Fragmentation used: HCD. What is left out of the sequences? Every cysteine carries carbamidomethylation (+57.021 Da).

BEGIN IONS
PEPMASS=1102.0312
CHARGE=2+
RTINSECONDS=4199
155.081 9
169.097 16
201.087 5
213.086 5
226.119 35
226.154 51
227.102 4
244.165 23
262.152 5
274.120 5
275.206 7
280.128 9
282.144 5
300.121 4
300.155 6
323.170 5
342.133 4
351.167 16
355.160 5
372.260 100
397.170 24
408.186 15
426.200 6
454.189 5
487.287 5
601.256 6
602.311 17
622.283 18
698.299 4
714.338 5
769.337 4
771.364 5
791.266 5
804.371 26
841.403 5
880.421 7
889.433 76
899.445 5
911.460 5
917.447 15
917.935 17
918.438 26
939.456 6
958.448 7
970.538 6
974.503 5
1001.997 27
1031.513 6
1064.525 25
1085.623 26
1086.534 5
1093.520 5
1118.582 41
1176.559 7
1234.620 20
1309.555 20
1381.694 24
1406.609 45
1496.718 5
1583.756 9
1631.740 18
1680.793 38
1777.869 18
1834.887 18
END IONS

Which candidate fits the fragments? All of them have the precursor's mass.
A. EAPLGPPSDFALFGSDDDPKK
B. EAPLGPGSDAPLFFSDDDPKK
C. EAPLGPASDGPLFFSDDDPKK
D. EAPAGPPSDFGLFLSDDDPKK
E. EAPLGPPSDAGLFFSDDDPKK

D: EAPAGPPSDFGLFLSDDDPKK. How many b and y ions does each candidate match? 8 for A, 7 for B, 7 for C, 19 for D and 8 for E.

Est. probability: 99%
Peak labels: int. GP (155.081), int. AP (169.097), b2 (201.087), int. DP (213.086), int. PAG (226.119), int. PK (226.154), y2 (275.206), b3-H2O (280.128), int. PPS (282.144), int. PAGP (323.170), b4-H2O (351.167), y3 (372.260), int. PPSD (397.170), b5-H2O (408.186), b5 (426.200), y4 (487.287), int. PPSDFG (601.256), y5 (602.311), y7 (804.371), y16-H2O(2+) (880.421), y16(2+) (889.433), y8-H2O (899.445), y8 (917.447), y17(2+) (917.935), y17(2+) iso1 (918.438), y19(2+) (1001.997), y9 (1064.525), prec-NH3(2+) (1093.520), y11 (1234.620), y12 (1381.694), y13 (1496.718), y14 (1583.756), y15 (1680.793), y16 (1777.869), y17 (1834.887)